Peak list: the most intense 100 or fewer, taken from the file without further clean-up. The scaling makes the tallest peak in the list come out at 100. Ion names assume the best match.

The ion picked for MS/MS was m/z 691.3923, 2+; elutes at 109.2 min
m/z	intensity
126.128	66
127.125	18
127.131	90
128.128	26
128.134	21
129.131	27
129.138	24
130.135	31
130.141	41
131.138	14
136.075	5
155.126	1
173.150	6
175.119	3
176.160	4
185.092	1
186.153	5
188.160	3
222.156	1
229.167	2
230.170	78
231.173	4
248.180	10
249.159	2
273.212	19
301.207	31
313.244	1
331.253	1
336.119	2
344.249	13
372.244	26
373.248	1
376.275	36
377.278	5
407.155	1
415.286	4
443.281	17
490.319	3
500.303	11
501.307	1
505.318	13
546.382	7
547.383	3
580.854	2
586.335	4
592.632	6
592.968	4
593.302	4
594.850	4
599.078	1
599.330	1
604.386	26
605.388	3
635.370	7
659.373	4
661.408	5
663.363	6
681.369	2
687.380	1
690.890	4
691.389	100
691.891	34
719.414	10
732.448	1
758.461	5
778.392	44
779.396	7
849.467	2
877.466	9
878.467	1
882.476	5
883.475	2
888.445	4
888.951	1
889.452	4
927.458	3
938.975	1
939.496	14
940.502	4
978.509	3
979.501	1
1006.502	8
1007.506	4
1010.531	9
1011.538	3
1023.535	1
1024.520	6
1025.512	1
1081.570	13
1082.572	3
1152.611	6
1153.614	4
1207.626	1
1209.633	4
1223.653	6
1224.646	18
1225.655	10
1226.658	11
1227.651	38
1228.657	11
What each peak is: y1 = 376.275, y2 = 505.318, y3 = 604.386, y4 = 719.414, y5 = 882.476, y6 = 939.496, y7 = 1010.531, y8 = 1081.570, b1 = 301.207, b2 = 372.244, b3 = 443.281, b4 = 500.303, b5 = 663.363, b6 = 778.392, b7 = 877.466, b8 = 1006.502, a1 = 273.212, a2 = 344.249, a3 = 415.286, a5 = 635.370, a7 = 849.467, a8 = 978.509, precursor(2+) = 691.389, int GYD = 336.119, int AGYD = 407.155, immonium Y = 136.075, whole tag = 230.170, reporter = 126.128, reporter = 127.125, reporter = 127.131, reporter = 128.128, reporter = 128.134, reporter = 129.131, reporter = 129.138, reporter = 130.135, reporter = 130.141, reporter = 131.138, whole tag 13C = 231.173, b2 13C = 373.248, y1 13C = 377.278, b4 13C = 501.307, y3 13C = 605.388, precursor(2+) 13C = 691.891, b6 13C = 779.396, b7 13C = 878.467, y5 13C = 883.475, y6 13C = 940.502, b8 13C = 1007.506, y7 13C = 1011.538, y8 13C = 1082.572
Top candidate: [TMT6plex]-AAAGYDVEK[TMT6plex] [99%]
PTMs: a TMT 6/10/11-plex tag on the N-terminus and a TMT 6/10/11-plex tag on K9
Mass error: +3.3 ppm
Cleavages seen: 8 of 8
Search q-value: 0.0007
Neutral mass: 1380.770 Da
Cleavage: one end was not made by the enzyme
Order taken from the database: none

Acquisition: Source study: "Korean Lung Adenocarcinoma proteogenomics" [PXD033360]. Organism: Homo sapiens. The sample: material: lung tissue; clinical group: never-smoker lung adenocarcinoma without EGFR or ALK alteration; extract: tryptic peptides, high-pH reversed-phase fraction, global proteome; fraction: 7. enzyme=trypsin. Instrument: Q Exactive, HCD.